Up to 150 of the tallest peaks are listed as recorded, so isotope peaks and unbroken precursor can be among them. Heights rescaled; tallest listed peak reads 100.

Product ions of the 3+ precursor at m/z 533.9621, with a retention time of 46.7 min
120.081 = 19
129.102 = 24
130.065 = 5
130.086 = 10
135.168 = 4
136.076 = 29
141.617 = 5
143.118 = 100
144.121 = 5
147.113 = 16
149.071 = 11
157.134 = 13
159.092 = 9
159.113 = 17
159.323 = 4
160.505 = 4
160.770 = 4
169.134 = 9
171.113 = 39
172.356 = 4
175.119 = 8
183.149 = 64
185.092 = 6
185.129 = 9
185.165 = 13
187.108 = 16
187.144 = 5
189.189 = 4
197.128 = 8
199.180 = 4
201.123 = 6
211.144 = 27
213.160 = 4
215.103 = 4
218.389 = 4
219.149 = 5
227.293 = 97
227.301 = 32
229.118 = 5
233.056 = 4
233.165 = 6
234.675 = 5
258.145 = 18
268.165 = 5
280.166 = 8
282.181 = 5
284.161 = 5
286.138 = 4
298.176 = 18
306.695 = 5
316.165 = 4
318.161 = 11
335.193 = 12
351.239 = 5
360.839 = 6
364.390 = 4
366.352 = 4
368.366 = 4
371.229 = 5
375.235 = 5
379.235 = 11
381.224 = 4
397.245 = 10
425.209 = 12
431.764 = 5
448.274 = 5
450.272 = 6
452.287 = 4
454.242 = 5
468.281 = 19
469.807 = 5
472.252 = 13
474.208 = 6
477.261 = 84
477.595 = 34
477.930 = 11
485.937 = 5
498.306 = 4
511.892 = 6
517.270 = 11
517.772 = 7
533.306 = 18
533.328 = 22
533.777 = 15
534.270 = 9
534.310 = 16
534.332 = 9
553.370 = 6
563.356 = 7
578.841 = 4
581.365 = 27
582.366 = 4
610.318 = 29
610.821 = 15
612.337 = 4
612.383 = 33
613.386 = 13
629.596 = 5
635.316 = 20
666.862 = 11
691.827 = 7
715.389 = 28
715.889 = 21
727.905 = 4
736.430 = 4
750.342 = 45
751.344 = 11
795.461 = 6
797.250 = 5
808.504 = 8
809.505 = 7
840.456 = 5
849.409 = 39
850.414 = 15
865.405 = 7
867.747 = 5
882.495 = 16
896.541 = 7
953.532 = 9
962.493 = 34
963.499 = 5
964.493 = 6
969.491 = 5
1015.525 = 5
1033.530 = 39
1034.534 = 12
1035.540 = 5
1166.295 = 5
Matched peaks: y1 147.11, y3 335.19, y4 472.25, y5 635.32, y5++ 318.16, y6 750.34, y7 849.41, y7++ 425.21, y8 962.49, y9 1033.53, y9++ 517.27, y11++ 610.32, y12++ 666.86, y13++ 715.39, y13+++ 477.26, b2 171.11, b3 268.17, b5 468.28, y1-H2O 129.10, y1-NH3 130.09, y4-H2O 454.24, y9-H2O 1015.53, b5-H2O 450.27, a2 143.12, int. SVA 258.15, int. PLS-H2O 280.17, int. PLS 298.18, int. LSVA 371.23, int. VPLS 397.25, int. PLSVAL 581.37, Y immonium 136.08, a2 isotope 144.12, y13+++ isotope 477.60, y13+++ 2nd isotope 477.93, y9++ isotope 517.77, int. PLSVAL isotope 582.37, y11++ isotope 610.82, y13++ isotope 715.89, y6 isotope 751.34, y7 isotope 850.41, y8 isotope 963.50, y9 isotope 1034.53, y9 2nd isotope 1035.54
Interpretation: AVPLSVALVDYHSTK
Confidence: secure, 99%
Chemical formula: C73H118N18O22; Calculated mass: 1598.8668 Da; Mass error: -1.5 ppm; Taxon: Homo sapiens; Order not shown by the fragments: A1-V2, S13-T14

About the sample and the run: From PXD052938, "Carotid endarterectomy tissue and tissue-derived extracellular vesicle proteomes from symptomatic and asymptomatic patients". The sample was taken from Homo sapiens. Cleaved with trypsin. Setup: Orbitrap Exploris 480, HCD.